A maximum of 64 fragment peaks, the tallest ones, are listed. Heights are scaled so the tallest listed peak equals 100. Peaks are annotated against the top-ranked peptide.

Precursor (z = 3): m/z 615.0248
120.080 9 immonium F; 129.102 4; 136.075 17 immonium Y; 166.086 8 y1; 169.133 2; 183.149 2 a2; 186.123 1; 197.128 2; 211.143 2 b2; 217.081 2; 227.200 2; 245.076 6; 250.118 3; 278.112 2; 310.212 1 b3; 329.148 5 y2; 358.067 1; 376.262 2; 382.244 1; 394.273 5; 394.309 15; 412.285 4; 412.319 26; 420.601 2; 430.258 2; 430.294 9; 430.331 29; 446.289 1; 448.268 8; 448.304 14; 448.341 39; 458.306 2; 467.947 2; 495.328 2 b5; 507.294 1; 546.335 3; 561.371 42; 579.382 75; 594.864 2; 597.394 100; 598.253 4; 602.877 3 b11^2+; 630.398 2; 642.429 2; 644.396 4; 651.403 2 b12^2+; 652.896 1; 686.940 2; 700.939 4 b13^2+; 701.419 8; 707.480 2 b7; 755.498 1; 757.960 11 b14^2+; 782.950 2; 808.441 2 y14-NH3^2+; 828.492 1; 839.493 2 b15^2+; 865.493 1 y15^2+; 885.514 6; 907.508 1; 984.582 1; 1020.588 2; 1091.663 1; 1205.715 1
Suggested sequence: IPVGKLVLNRNPVNYF
How sure: 90%
Formula: C87H139N23O21
Precursor error: +0.5 ppm
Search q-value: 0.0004
Precursor neutral mass: 1842.053 Da
Residues whose order the peaks leave open: G4-K5, L6-V7, L8-N11

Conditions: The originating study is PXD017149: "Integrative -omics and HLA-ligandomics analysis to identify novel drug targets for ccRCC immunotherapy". The sample was prepared from Homo sapiens. The sample: material: tumor tissue; clinical group: clear cell renal cell carcinoma; extract: HLA class II peptides (Tü39 and L243 immunoprecipitation). The peptides were measured without protease digestion. Instrument = LTQ Orbitrap; fragmentation = HCD.